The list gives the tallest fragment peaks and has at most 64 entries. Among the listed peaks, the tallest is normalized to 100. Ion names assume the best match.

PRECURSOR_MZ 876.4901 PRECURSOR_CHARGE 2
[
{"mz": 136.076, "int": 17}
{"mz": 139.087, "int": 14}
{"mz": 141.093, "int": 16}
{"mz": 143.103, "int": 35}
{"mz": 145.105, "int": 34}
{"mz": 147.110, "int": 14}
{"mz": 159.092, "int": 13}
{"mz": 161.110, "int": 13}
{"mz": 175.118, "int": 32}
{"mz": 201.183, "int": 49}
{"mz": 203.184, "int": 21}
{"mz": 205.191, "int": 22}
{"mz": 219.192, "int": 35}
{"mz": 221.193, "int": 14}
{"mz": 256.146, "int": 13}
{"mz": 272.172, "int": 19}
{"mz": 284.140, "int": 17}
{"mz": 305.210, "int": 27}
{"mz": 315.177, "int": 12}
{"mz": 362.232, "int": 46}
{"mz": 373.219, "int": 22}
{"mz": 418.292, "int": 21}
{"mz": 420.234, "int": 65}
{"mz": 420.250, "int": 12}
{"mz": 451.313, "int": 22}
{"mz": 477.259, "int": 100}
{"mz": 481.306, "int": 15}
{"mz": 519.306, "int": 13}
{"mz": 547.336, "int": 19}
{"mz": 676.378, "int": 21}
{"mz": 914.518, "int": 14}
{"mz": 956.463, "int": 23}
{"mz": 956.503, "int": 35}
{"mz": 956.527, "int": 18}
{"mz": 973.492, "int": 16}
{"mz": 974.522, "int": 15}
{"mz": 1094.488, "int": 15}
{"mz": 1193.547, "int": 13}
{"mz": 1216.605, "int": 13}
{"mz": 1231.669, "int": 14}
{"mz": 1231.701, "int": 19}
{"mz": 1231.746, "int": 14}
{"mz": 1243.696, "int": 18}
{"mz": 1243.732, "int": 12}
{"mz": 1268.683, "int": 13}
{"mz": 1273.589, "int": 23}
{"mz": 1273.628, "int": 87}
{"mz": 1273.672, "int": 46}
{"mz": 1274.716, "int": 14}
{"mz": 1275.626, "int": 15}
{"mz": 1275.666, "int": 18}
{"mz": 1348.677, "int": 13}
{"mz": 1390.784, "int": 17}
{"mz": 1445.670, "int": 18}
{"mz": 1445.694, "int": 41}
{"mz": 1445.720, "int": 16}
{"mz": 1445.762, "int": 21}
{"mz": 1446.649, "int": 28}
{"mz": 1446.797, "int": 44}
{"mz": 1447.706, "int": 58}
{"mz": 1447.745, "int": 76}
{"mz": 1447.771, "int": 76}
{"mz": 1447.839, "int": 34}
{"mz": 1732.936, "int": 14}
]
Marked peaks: 175.118 is y1, 272.172 is y2, 362.232 is b1, 481.306 is a2, 914.518 is y8, 1243.696 is y11, 1268.683 is b9, 1390.784 is y12
Putative peptide: (itraq8)-GFSELSTLEVLPR
ID confidence: probable, 90%
Modifications: an iTRAQ 8-plex tag on the N-terminus; Chemical formula: C72[13C]7H130N19[15N]O24; Monoisotopic mass: 1750.9772 Da; Matched intensity: 10%; Cleavages seen: 6 of 12; Precursor neutral mass: 1750.966 Da; Order not fixed by the main ion series: S3-L5, S6-E9, V10-L11

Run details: The biological material was derived from Felis catus. Sample details: time: 7 days post-infection. The protein sample was treated with trypsin for digestion. Analysis was carried out on TripleTOF 5600.